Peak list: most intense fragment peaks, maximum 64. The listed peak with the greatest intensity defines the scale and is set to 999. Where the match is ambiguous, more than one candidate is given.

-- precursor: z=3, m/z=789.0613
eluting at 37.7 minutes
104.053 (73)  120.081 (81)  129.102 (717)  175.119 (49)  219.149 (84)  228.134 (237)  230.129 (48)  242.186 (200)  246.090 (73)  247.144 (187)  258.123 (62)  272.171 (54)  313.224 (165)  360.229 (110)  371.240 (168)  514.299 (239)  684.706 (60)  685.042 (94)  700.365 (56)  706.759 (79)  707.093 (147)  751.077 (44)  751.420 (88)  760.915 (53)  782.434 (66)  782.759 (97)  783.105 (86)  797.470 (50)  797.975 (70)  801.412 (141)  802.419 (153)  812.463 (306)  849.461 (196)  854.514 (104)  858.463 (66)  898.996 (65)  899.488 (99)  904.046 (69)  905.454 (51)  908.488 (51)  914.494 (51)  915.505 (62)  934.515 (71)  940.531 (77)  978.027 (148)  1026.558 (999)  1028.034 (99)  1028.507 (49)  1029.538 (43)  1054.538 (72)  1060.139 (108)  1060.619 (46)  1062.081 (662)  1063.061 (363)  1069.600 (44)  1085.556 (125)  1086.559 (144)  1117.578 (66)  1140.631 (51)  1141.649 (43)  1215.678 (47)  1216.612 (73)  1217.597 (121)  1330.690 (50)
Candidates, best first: {"AWNDYINAMAAAGTLQAGGVSRK": 0.60}
Identified fragments:
104.053 (73) [immonium M]  120.081 (81) [unknown]  129.102 (717) [y1-H2O+]  175.119 (49) [unknown]  219.149 (84) [unknown]  228.134 (237) [unknown]  230.129 (48) [a2+]  242.186 (200) [unknown]  246.090 (73) [unknown]  247.144 (187) [unknown]  258.123 (62) [b2+]  272.171 (54) [unknown]  313.224 (165) [unknown]  360.229 (110) [unknown]  371.240 (168) [unknown]  514.299 (239) [unknown]  684.706 (60) [unknown]  685.042 (94) [unknown]  700.365 (56) [y15-H2O++]  706.759 (79) [unknown]  707.093 (147) [unknown]  751.077 (44) [unknown]  751.420 (88) [unknown]  760.915 (53) [unknown]  782.434 (66) [unknown]  782.759 (97) [unknown]  783.105 (86) [unknown]  797.470 (50) [unknown]  797.975 (70) [unknown]  801.412 (141) [unknown]  802.419 (153) [unknown]  812.463 (306) [unknown]  849.461 (196) [y18-H2O++]  854.514 (104) [unknown]  858.463 (66) [y18++]  898.996 (65) [unknown]  899.488 (99) [unknown]  904.046 (69) [unknown]  905.454 (51) [unknown]  908.488 (51) [unknown]  914.494 (51) [unknown]  915.505 (62) [unknown]  934.515 (71) [unknown]  940.531 (77) [unknown]  978.027 (148) [unknown]  1026.558 (999) [unknown]  1028.034 (99) [unknown]  1028.507 (49) [unknown]  1029.538 (43) [unknown]  1054.538 (72) [y21++]  1060.139 (108) [unknown]  1060.619 (46) [unknown]  1062.081 (662) [unknown]  1063.061 (363) [unknown]  1069.600 (44) [unknown]  1085.556 (125) [unknown]  1086.559 (144) [unknown]  1117.578 (66) [unknown]  1140.631 (51) [unknown]  1141.649 (43) [unknown]  1215.678 (47) [y13+]  1216.612 (73) [unknown]  1217.597 (121) [unknown]  1330.690 (50) [unknown]

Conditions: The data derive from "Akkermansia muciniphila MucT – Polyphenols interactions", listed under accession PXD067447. This one is from Akkermansia muciniphila ATCC BAA-835. Experimental condition: strain: MucT (ATCC BAA-835); material: cells; medium: basal medium; treatment: vehicle control; time: 21 h. Enzyme: trypsin. These are HCD spectra acquired on Orbitrap Exploris 480.